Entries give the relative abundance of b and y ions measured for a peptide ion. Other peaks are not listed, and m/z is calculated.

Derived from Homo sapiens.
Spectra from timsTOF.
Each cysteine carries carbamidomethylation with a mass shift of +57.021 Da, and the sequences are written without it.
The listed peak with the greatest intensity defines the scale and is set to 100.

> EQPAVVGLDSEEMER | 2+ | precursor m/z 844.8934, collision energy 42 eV
{426.198, 60} (b4)
{525.267, 100} (b5)
{564.245, 77} (y4)
{624.335, 42} (b6)
{681.357, 42} (b7)
{693.287, 29} (y5)
{780.319, 75} (y6)
{794.441, 23} (b8)
{895.346, 73} (y7)
{1008.430, 81} (y8)
{1065.452, 64} (y9)
{1164.520, 57} (y10)
{1263.589, 24} (y11)
{1334.626, 47} (y12)
{1431.678, 63} (y13)

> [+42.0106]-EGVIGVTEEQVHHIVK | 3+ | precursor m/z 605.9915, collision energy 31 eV
{359.265, 64} (y3)
{366.729, 80} (y6^2+)
{495.280, 67} (y8^2+)
{496.324, 100} (y4)
{610.325, 62} (y10^2+)
{633.383, 92} (y5)
{659.859, 79} (y11^2+)
{660.825, 85} (b12^2+)
{688.370, 88} (y12^2+)
{729.355, 46} (b13^2+)
{732.452, 38} (y6)
{744.912, 79} (y13^2+)
{835.431, 50} (b15^2+)
{860.510, 73} (y7)
{989.553, 52} (y8)
{1118.595, 19} (y9)

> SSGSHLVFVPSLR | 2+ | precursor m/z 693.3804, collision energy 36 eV
{375.235, 40} (y3)
{456.184, 42} (b5)
{472.288, 88} (y4)
{569.268, 56} (b6)
{571.356, 52} (y5)
{668.336, 28} (b7)
{718.425, 39} (y6)
{815.405, 25} (b8)
{817.493, 100} (y7)
{914.473, 30} (b9)
{930.577, 18} (y8)

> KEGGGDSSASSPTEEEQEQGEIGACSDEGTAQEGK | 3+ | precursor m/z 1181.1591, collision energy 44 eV
{461.235, 47} (y4)
{532.273, 96} (y5)
{544.236, 66} (b6)
{631.268, 65} (b7)
{690.342, 48} (y7)
{789.337, 22} (b9)
{804.844, 100} (y16^2+)
{819.384, 47} (y8)
{868.873, 70} (y17^2+)
{876.369, 66} (b10)
{934.411, 65} (y9)
{963.401, 86} (b11)
{967.398, 72} (b19^2+)
{997.424, 72} (y19^2+)
{1061.945, 57} (y20^2+)
{1116.972, 75} (b22^2+)
{1145.483, 51} (b23^2+)
{1181.002, 48} (b24^2+)
{1181.474, 56} (y11)
{1190.988, 21} (y22^2+)
{1252.511, 31} (y12)
{1304.533, 67} (b26^2+)

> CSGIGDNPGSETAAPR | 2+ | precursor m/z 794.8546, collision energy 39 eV
{248.070, 58} (b2)
{272.172, 62} (y2)
{305.091, 49} (b3)
{343.209, 65} (y3)
{418.175, 33} (b4)
{475.197, 75} (b5)
{515.294, 59} (y5)
{590.224, 44} (b6)
{644.336, 32} (y6)
{704.267, 51} (b7)
{731.368, 45} (y7)
{788.390, 74} (y8)
{885.442, 100} (y9)
{999.485, 38} (y10)
{1114.512, 17} (y11)
{1171.534, 43} (y12)
{1246.500, 31} (b13)
{1341.639, 27} (y14)

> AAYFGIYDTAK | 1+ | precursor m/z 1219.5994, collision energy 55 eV
{319.198, 65} (y3)
{434.225, 100} (y4)
{510.235, 48} (b5)
{597.288, 10} (y5)
{623.319, 71} (b6)
{767.393, 43} (y7)
{901.409, 39} (b8)
{1073.494, 36} (b10)

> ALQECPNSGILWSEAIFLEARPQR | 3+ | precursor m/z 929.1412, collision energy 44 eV
{313.187, 57} (b3)
{314.188, 85} (y5^2+)
{442.230, 52} (b4)
{508.785, 100} (y8^2+)
{602.260, 47} (b5)
{627.369, 52} (y5)
{708.883, 64} (y12^2+)
{801.923, 73} (y13^2+)
{813.356, 53} (b7)
{858.465, 94} (y14^2+)
{943.518, 65} (y16^2+)
{987.034, 66} (y17^2+)
{1016.564, 36} (y8)
{1044.055, 17} (y18^2+)
{1092.582, 60} (y19^2+)
{1172.597, 70} (y20^2+)
{1237.118, 73} (y21^2+)

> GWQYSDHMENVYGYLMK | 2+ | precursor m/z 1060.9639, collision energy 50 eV
{244.108, 71} (b2)
{372.167, 100} (b3)
{391.237, 44} (y3)
{554.301, 29} (y4)
{611.322, 18} (y5)
{622.262, 57} (b5)
{774.385, 43} (y6)
{874.348, 34} (b7)
{1116.539, 18} (y9)
{1247.580, 51} (y10)

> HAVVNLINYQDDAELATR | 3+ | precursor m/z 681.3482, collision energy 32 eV
{308.172, 50} (b3)
{317.687, 30} (b6^2+)
{347.204, 62} (y3)
{374.229, 44} (b7^2+)
{431.251, 49} (b8^2+)
{460.288, 20} (y4)
{521.283, 68} (b5)
{589.330, 21} (y5)
{591.275, 41} (y10^2+)
{634.367, 43} (b6)
{660.367, 56} (y6)
{747.451, 15} (b7)
{775.394, 33} (y7)
{861.494, 42} (b8)
{890.421, 100} (y8)
{1018.480, 61} (y9)
{1024.557, 23} (b9)
{1152.616, 9} (b10)
{1181.543, 30} (y10)
{1295.586, 44} (y11)

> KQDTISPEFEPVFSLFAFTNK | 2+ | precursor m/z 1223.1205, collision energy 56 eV
{362.203, 60} (y3)
{509.272, 84} (y4)
{580.309, 69} (y5)
{586.320, 86} (b5)
{673.352, 31} (b6)
{840.461, 73} (y7)
{899.447, 32} (b8)
{927.493, 100} (y8)
{1270.683, 34} (y11)
{1399.726, 79} (y12)

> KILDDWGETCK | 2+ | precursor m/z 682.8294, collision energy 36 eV
{307.143, 41} (y2)
{355.270, 37} (b3)
{408.191, 44} (y3)
{470.297, 36} (b4)
{585.324, 48} (b5)
{594.255, 46} (y5)
{771.404, 40} (b6)
{780.334, 100} (y6)
{895.361, 27} (y7)
{957.468, 36} (b8)
{1010.388, 18} (y8)
{1123.472, 44} (y9)
{1236.557, 18} (y10)

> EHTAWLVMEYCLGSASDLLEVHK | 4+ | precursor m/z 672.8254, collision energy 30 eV
{383.240, 97} (y3)
{484.737, 27} (b8^2+)
{506.277, 100} (y9^2+)
{512.283, 65} (y4)
{625.273, 70} (b5)
{625.367, 66} (y5)
{634.846, 41} (y12^2+)
{714.861, 80} (y13^2+)
{738.357, 48} (b6)
{738.451, 75} (y6)
{796.393, 74} (y14^2+)
{837.425, 30} (b7)
{853.478, 32} (y7)
{926.434, 71} (y16^2+)
{968.466, 27} (b8)
{1011.547, 32} (y9)
{1428.715, 58} (y13)